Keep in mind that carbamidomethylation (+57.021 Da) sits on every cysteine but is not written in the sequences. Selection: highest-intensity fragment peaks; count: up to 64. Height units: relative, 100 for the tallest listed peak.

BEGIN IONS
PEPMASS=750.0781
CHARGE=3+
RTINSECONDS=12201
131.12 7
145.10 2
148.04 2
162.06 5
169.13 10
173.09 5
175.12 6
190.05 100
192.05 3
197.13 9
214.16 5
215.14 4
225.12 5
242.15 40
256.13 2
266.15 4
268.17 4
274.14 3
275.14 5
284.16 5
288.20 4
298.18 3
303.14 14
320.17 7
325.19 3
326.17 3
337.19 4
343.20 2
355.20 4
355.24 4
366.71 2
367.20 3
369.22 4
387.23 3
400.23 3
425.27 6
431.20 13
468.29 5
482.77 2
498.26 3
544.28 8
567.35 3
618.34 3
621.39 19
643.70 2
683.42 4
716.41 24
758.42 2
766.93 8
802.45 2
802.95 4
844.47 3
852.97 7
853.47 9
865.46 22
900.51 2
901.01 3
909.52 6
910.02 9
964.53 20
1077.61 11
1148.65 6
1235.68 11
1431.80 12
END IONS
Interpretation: (ac)-M(ox)IQLTATPVSALVDEPVHIR
How sure: 0.99
Elemental formula: C99H166N26O31S | Precursor error: +8.5 ppm | Cleavages seen: 16 of 19 | Source protein: Bile acid-CoA:amino acid N-acyltransferase (BAAT, Q14032) | Organism: Homo sapiens | Neutral mass: 2247.212 Da | Stretches of unproven order: P8-V9, D14-E15, P16-V17
Identified fragments:
| m/z | ion |
|---|---|
| 175.12 | y(1) |
| 288.20 | y(2) |
| 425.27 | y(3) |
| 621.39 | y(5) |
| 865.46 | y(7) |
| 964.53 | y(8) |
| 482.77 | y(8)^2 |
| 1077.61 | y(9) |
| 1148.65 | y(10) |
| 1235.68 | y(11) |
| 618.34 | y(11)^2 |
| 1431.80 | y(13) |
| 716.41 | y(13)^2 |
| 766.93 | y(14)^2 |
| 802.45 | y(15)^2 |
| 852.97 | y(16)^2 |
| 909.52 | y(17)^2 |
| 190.05 | b(1) |
| 303.14 | b(2) |
| 431.20 | b(3) |
| 544.28 | b(4) |
| 366.71 | y(6)-H2O^2 |
| 758.42 | y(14)-NH3^2 |
| 844.47 | y(16)-NH3^2 |
| 900.51 | y(17)-H2O^2 |
| 367.20 | b(3)-CH4SO |
| 162.06 | a(1) |
| 275.14 | a(2) |
| 145.10 | internal-TA-CO |
| 169.13 | internal-PV-CO |
| 173.09 | internal-TA |
| 197.13 | internal-PV |
| 214.16 | internal-IQ-CO |
| 215.14 | internal-LT |
| 242.15 | internal-IQ |
| 256.13 | internal-TAT-H2O |
| 266.15 | internal-PVS-H2O |
| 274.14 | internal-TAT |
| 284.16 | internal-PVS |
| 298.18 | internal-TPV |
| 325.19 | internal-QLT-H2O |
| 326.17 | internal-EPV |
| 343.20 | internal-QLT |
| 355.20 | internal-PVSA |
| 355.24 | internal-IQL |
| 369.22 | internal-ATPV |
| 387.23 | internal-LTAT |
| 468.29 | internal-PVSAL |
| 567.35 | internal-PVSALV |
| 802.95 | y(15)^2+i |
| 853.47 | y(16)^2+i |
| 901.01 | y(17)-H2O^2+i |
| 910.02 | y(17)^2+i |

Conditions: The biological source of the sample is Homo sapiens. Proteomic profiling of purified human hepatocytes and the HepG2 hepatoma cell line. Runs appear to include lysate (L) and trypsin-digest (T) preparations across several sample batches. The proteins underwent trypsin digestion. The method of fragmentation was HCD.